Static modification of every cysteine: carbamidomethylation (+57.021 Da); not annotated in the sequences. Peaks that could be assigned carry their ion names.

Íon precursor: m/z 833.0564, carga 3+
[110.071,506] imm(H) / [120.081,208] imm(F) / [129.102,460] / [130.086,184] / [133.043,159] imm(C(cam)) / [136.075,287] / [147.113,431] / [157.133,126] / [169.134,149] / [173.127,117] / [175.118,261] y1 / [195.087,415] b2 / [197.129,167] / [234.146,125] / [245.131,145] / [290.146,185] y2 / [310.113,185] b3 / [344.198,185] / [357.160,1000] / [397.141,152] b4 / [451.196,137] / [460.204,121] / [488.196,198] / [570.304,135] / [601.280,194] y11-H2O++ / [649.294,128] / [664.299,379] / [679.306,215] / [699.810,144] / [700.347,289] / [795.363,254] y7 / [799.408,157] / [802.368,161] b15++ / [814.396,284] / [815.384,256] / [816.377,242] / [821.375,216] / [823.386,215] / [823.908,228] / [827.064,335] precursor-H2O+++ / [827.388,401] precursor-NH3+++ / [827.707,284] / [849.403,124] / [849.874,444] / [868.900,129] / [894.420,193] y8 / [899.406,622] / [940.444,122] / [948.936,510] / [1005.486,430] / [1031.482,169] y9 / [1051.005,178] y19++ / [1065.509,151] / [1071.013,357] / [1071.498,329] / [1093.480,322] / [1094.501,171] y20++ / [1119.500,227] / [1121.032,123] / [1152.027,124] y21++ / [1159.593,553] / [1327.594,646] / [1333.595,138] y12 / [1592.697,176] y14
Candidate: GHDSPINAICVNSTHVFTAADDR 90%
Formula: C104H161N33O37S | Mass error: +0.9 ppm | Matched intensity: 27% | Cleavages seen: 10 of 22 | Order not fixed by the main ion series: G1-H2, P5-I9, C10-V11, N12-T14, F17-D21

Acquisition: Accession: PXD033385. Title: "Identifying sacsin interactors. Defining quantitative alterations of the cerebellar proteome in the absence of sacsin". The study covers Homo sapiens and Mus musculus. Peptides were produced with trypsin as the protease. For these spectra the fragmentation method was HCD.